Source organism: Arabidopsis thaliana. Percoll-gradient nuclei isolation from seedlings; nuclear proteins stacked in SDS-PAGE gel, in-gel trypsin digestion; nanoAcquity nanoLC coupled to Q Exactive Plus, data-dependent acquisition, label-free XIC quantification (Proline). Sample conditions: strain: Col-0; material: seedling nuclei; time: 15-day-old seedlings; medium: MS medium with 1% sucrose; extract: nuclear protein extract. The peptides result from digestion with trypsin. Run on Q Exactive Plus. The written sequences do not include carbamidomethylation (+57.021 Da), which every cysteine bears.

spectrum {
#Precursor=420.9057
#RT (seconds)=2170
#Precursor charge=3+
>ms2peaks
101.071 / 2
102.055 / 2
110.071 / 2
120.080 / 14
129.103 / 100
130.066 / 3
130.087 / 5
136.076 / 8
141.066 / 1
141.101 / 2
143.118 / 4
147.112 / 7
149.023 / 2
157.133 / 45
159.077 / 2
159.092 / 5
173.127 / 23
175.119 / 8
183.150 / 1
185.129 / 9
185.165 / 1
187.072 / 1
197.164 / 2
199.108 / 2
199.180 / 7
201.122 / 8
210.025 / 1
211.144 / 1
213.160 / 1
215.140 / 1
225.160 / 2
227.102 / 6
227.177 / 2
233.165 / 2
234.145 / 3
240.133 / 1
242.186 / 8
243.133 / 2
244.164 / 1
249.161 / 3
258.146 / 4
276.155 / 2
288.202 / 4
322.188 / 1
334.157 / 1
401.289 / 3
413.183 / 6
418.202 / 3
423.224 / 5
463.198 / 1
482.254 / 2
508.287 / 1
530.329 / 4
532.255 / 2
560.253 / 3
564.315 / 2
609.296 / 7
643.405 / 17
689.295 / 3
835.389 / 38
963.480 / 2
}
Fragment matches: 129.103 [y1-H2O], 157.133 [a2], 835.389 [y6], 120.080 [immonium F], 185.129 [b2], 147.112 [y1], 609.296 [y4], 413.183 [int(PEW)], 423.224 [y3], 130.087 [y1-NH3], 159.092 [immonium W], 258.146 [y2-H2O], 689.295 [int(PEWFE)], 418.202 [y6++], 560.253 [int(PEWF)], 130.066 [y2-NH3++], 276.155 [y2], 482.254 [y7++], 963.480 [y7], 102.055 [immonium E], 463.198 [int(EWF)]
First choice: ALLKPEWFEK
Match confidence: 99%
Modifications: none
Share of listed intensity explained: 64%
Cleavages seen: 7 of 9
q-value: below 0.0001
Precursor neutral mass: 1259.695 Da